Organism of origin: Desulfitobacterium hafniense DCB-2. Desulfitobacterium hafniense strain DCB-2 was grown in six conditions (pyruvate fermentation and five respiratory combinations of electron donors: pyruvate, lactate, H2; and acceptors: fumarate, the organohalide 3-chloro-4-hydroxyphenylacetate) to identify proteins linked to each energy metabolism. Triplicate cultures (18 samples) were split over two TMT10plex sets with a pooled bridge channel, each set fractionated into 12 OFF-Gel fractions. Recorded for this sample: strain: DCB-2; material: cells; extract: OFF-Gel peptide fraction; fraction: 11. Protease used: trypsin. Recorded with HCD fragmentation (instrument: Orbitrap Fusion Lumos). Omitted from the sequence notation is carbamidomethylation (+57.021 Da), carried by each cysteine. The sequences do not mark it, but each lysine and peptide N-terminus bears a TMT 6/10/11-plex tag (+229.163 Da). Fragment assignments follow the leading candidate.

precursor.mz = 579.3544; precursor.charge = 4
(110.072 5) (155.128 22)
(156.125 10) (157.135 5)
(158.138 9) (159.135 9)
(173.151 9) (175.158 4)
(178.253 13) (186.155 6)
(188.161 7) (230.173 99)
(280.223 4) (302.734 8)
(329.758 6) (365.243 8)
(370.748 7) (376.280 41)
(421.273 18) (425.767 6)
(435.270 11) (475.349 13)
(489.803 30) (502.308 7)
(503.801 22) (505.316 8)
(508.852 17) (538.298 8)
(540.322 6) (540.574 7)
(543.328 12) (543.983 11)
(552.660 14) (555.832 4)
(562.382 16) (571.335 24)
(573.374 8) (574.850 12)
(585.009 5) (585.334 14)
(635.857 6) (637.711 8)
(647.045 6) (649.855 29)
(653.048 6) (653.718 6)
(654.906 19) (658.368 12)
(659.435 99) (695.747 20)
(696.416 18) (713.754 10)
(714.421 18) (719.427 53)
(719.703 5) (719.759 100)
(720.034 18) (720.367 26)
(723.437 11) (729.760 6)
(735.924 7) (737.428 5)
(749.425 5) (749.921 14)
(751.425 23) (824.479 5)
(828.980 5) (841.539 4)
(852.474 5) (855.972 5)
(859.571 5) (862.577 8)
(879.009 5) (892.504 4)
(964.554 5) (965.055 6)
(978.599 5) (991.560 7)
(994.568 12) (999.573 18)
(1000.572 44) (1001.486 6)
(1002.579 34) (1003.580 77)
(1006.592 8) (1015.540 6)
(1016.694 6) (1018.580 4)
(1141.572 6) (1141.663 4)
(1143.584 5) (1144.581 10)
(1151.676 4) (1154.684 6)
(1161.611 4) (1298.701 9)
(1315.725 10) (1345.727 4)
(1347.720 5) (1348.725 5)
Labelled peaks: 110.07 -> imm(H), 230.17 -> whole tag, 370.75 -> b2^2, 376.28 -> y1, 435.27 -> b3^2, 475.35 -> y2, 503.80 -> b4^2, 508.85 -> y5^2, 552.66 -> b7^3, 562.38 -> y3, 573.37 -> y6^2, 574.85 -> precursor-18^4, 585.01 -> b8^3, 585.33 -> b5^2, 647.05 -> b10^3, 649.86 -> b6^2, 654.91 -> y7^2, 659.44 -> y4, 723.44 -> y8^2, 841.54 -> a3, 855.97 -> y10-17^2, 978.60 -> a4, 1006.59 -> b4, 1016.69 -> y5, 1298.70 -> b6
Best match: KH[+15.9949]EHYEKPSVK [very likely, 90%]
Mass error: +11.6 ppm; Bond coverage: 9 of 10; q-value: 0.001; Protein's organism: Desulfitobacterium hafniense